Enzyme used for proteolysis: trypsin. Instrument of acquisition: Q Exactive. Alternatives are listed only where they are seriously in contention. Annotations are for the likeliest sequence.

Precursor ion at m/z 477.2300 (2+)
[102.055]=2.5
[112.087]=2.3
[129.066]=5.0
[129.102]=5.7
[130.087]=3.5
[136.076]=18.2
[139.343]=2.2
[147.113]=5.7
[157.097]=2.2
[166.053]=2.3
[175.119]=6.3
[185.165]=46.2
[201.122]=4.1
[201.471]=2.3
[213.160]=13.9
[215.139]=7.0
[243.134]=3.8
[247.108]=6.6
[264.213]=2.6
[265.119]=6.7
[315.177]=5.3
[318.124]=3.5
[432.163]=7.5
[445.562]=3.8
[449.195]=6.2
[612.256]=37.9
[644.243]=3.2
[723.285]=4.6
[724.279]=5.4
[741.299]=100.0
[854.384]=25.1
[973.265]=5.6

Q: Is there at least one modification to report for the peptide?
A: Yes. To be listed: carbamidomethylation on C6.

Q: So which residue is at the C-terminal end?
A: Arginine [R].

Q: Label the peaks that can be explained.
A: 175.119 y1, 449.195 y3, 612.256 y4, 741.299 y5, 854.384 y6, 213.160 b2, 318.124 y2-NH3, 432.163 y3-NH3, 723.285 y5-H2O, 724.279 y5-NH3, 185.165 a2, 215.139 int. LE-CO, 243.134 int. LE, 102.055 immonium E, 112.087 immonium R-NH3, 136.076 immonium Y

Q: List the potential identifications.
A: VLEYNC[Carbamidomethyl]R - 99%

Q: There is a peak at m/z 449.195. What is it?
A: For m/z 449.195, the assignment is y3: the last 3 residues (NCR), charge 1+.

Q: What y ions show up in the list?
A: y1, y3, y4, y5 and y6.